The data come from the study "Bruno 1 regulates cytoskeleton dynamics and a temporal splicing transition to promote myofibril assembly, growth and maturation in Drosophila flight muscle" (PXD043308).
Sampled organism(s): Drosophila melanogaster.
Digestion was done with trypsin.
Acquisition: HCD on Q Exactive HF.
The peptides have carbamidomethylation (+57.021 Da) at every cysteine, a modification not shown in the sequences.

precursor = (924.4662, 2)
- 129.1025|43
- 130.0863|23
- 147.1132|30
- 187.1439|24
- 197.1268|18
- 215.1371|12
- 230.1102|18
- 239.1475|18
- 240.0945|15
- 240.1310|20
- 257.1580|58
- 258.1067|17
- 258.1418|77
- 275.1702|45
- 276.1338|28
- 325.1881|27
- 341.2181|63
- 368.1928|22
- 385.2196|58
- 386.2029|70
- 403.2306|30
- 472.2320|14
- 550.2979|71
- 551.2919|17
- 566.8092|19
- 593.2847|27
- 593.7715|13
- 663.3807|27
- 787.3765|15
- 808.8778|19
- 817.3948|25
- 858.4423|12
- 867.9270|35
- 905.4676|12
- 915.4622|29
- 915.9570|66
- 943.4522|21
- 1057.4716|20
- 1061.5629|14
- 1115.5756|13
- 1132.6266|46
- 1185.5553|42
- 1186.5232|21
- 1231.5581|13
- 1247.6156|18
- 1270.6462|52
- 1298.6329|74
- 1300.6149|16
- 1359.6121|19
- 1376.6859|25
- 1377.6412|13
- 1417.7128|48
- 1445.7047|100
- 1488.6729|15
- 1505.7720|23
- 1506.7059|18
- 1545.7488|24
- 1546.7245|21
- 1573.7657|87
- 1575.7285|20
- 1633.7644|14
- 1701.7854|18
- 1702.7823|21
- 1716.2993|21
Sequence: LTQEEDARNQLFQQK, very high
Mods: none; Chemical formula: C78H126N24O28; Precursor error: +0.3 ppm; Matched intensity: 72%; Measured neutral mass: 1846.918 Da; Residues whose order the peaks leave open: Q3-E4, E5-D6, A7-R8
Fragment matches: b12 1445.7047, b13 1573.7657, y2-17 258.1418, b11 1298.6329, y4 550.2979, y3-17 386.2029, prec-17(2+) 915.9570, y2-18 257.1580, y3-18 385.2196, y9 1132.6266, y2 275.1702, y1-18 129.1025, b10 1185.5553, y14(2+) 867.9270, y1 147.1132, y3 403.2306, prec-18(2+) 915.4622, int(FQ) 276.1338, b3-18 325.1881, b10(2+) 593.2847, y5 663.3807, y13(2+) 817.3948, y11 1376.6859, a2 187.1439, y1-17 130.0863, b8 943.4522, b14 M+1 1702.7823, b9 1057.4716, y13-17(2+) 808.8778, y9(2+) 566.8092, b14 1701.7854, b2-18 197.1268, int(QE) 258.1067, b13(2+) 787.3765, b4 472.2320, y13 1633.7644, y9-17 1115.5756, b2 215.1371, y7 905.4676